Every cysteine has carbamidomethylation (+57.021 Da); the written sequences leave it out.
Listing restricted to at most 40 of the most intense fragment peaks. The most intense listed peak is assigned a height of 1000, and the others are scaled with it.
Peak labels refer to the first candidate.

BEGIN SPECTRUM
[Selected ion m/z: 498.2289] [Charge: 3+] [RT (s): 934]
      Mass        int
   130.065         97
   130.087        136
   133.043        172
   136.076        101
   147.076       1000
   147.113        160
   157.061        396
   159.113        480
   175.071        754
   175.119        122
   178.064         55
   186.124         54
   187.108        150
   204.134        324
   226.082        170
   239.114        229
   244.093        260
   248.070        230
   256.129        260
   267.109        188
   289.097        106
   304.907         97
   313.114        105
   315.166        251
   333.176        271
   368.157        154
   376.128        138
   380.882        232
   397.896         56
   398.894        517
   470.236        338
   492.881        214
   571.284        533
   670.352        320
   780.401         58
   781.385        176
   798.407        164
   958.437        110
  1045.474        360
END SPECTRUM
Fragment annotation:
ion	m/z
y1	147.11
y2	204.13
y3	333.18
y4	470.24
y5	571.28
y6	670.35
y7	798.41
y8	958.44
y9	1045.47
b2	175.07
y1-NH3	130.09
y2-H2O	186.12
y2-NH3	187.11
y3-H2O	315.17
y7-H2O	780.40
y7-NH3	781.39
b2-H2O	157.06
b3-H2O	244.09
a2	147.08
int(TH)	239.11
int(SC)	248.07
int(HQ[+0.9840])	267.11
int(CQ)	289.10
int(THQ[+0.9840])	368.16
int(SCQ)	376.13
immonium C(cam)	133.04
Possible sequences:
  SSSSVSCQVTHQ[+0.9840]GK: 0.99
PTMs: deamidation on Q12; Chemical formula: C58H97N19O25S; Backbone bonds with an ion: 10 of 13; Source protein: Immmunoglobulin lambda light chain variable region (IGL, A0A0A1E6M0); Residues: 212-225; Organism: Equus caballus; Measured neutral mass: 1491.665 Da

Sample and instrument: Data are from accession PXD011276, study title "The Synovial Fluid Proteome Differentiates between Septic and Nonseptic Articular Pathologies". This one is from Equus caballus. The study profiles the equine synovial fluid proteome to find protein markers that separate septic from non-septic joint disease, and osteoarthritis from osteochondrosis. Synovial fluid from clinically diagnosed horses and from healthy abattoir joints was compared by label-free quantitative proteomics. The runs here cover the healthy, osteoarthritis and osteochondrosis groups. Recorded for this sample: material: synovial fluid; health: osteochondrosis; extract: ProteoMiner low-abundance protein enrichment, on-bead tryptic digest. Proteins were cut into peptides with trypsin. For these measurements the instrument was Q Exactive.